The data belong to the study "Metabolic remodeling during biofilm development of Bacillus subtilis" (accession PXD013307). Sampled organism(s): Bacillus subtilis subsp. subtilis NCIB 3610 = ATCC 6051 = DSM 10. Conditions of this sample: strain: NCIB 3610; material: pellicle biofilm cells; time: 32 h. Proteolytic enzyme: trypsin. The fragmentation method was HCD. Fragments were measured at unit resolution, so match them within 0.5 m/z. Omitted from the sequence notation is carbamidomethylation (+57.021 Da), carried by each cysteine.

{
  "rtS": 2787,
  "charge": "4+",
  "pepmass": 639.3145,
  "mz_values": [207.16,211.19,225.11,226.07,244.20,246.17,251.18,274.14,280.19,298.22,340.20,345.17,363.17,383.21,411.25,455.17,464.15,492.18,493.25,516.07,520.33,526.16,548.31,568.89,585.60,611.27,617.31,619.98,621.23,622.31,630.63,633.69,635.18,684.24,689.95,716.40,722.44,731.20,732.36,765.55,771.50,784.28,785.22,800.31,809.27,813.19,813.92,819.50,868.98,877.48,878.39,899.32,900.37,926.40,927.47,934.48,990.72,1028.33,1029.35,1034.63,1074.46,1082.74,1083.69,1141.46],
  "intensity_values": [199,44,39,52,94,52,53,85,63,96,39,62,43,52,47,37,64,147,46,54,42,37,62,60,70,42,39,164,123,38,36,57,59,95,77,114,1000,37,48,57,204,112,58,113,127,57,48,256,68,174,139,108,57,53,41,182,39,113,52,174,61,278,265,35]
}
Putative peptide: VGSFPSILHSYKPLEDYEGMER
Estimated probability: 99%
Modified residues: none; Molecular formula: C115H172N28O36S; Monoisotopic mass: 2553.2210 Da; Error: +3.1 ppm; Matched intensity: 44%; Backbone bonds with an ion: 11 of 21; Taxon: Bacillus subtilis; Residues the ladder does not order: V1-S3, P5-L8, S10-K12, G19-R22
Fragment ions: y18+++ (722.44), y18++ (1082.74), y14++ (877.48), y10++ (619.98), y4 (492.18), y13++ (809.27), y5 (621.23), y8 (1028.33), y6 (784.28), y7 (899.32), b3 (244.20), y6 isotope (785.22), y7 isotope (900.37), y8 isotope (1029.35), b3-H2O (226.07), y4 isotope (493.25), a4 (363.17), y5 isotope (622.31), y9 (1141.46)